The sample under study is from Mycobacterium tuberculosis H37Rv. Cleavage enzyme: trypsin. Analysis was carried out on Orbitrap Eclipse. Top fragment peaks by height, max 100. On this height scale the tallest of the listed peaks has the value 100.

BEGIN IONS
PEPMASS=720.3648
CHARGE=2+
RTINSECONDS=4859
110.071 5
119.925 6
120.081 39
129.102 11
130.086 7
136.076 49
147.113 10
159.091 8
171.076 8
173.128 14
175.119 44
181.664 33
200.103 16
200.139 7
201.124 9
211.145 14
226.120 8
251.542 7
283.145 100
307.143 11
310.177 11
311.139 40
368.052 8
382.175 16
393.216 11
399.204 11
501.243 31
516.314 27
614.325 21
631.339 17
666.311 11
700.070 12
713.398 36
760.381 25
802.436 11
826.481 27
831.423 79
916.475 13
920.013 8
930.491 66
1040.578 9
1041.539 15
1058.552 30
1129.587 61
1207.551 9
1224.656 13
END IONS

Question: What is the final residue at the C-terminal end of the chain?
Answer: Arginine, symbol R.

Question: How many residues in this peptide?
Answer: The peptide is 12 residues long.

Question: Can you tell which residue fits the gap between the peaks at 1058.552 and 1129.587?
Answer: A difference of 71.035 is observed; it matches alanine (A), residue mass 71.037.

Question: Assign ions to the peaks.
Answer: y1 = 175.119, y4 = 516.314, y5 = 631.339, y6 = 760.381, y7 = 831.423, y8 = 930.491, y9 = 1058.552, y10 = 1129.587, b2 = 311.139, b3 = 382.175, a2 = 283.145, internal AQ = 200.103, immonium F = 120.081, immonium Y = 136.076

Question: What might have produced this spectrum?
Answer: FYAQVAEDEVLR
Confidence: firm

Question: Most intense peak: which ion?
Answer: You are looking at a2 at m/z 283.145, which corresponds to the first 2 residues (FY), charge 1+, minus CO.